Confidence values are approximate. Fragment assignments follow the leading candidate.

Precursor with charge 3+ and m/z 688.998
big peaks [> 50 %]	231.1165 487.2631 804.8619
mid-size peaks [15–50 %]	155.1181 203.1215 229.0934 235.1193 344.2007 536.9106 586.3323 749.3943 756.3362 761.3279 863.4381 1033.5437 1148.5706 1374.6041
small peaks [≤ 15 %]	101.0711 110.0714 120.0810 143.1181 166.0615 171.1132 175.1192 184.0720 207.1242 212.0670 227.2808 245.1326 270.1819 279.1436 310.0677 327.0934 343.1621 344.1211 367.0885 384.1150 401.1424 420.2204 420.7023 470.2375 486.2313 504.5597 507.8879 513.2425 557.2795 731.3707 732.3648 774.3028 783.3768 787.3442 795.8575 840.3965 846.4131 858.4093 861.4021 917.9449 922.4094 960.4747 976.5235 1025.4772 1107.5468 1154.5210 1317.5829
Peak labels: 175.1192 (y1 +R); 420.2204 (y4 +SSA); 557.2795 (y5 +H); 279.1436 (y5²⁺); 783.3768 (y7 +PE); 840.3965 (y8 +G); 420.7023 (y8²⁺); 1025.4772 (y10 +GQ); 513.2425 (y10²⁺); 1154.5210 (y11 +E); 1317.5829 (y12 +Y); 1374.6041 (y13 +G); 756.3362 (y14²⁺ +H); 804.8619 (y15²⁺ +P); 861.4021 (y16²⁺ +L); 917.9449 (y17²⁺ +L); 231.1165 (b2 +VM); 344.2007 (b3 +L); 795.8575 (y15-H2O²⁺); 203.1215 (a2); 101.0711 (imm. Q); 110.0714 (imm. H)
Best match: VMLLPHGYEGQGPEHSSAR (90%)
Matched intensity: 40%; Backbone bonds with an ion: 13 of 18; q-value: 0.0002; Termini: one end was not made by the enzyme

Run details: Cleavage enzyme: trypsin. Fragmentation method: HCD.